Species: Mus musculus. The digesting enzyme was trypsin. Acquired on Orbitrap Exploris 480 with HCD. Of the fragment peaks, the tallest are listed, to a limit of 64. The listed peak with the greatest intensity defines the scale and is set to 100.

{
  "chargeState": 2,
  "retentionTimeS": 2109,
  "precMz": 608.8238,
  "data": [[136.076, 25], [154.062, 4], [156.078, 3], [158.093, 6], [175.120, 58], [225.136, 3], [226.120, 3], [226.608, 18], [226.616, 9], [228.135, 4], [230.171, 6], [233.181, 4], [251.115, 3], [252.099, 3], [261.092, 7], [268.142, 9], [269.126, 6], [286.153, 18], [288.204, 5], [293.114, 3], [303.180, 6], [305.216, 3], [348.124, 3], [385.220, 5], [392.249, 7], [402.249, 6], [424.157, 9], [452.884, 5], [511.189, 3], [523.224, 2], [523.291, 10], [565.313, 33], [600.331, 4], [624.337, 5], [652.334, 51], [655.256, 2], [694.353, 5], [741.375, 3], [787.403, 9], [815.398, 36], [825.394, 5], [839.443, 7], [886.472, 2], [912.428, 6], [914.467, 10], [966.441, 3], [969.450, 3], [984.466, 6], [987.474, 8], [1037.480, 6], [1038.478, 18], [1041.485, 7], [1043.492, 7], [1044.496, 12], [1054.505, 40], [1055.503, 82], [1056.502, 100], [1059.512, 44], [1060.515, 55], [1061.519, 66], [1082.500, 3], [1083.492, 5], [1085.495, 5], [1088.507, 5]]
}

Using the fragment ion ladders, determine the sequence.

The uncharged mass of the precursor at m/z 608.8238 (2+) is 1215.633 Da.

y-ion series, C-terminus onward, starting at 19.018 (water plus a proton):
y1 175.120: +156.102 = R
y2 303.180: +128.060 = Q
y3 402.249: +99.069 = V
y4 565.313: +163.064 = Y
y5 694.353: +129.040 = E
y6 825.394: +131.041 = M
The last y ion falls 391.25 short of MH+, which corresponds to S with the terminal +304.21

b ions, from the N-terminus, starting at a proton (1.007):
b1 392.249: +391.242 = S with the terminal +304.21
b2 523.291: +131.042 = M
b3 652.334: +129.043 = E
b4 815.398: +163.064 = Y
b5 914.467: +99.069 = V
Final b -> MH+ less water: 284.16 = maybe Q + R; order not shown

Match = [+304.2071]-SMEYVQR, mass (calc.) = 1215.624 Da.

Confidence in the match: confident, 99%
Labelled peaks:
* 136.076 = immonium Y
* 158.093 = y1-NH3
* 175.120 = y1
* 286.153 = y2-NH3
* 303.180 = y2
* 305.216 = intact tag
* 385.220 = y3-NH3
* 392.249 = b1
* 402.249 = y3
* 424.157 = int MEY
* 523.224 = int MEYV
* 523.291 = b2
* 565.313 = y4
* 624.337 = a3
* 652.334 = b3
* 694.353 = y5
* 787.403 = a4
* 815.398 = b4
* 825.394 = y6
* 886.472 = a5
* 914.467 = b5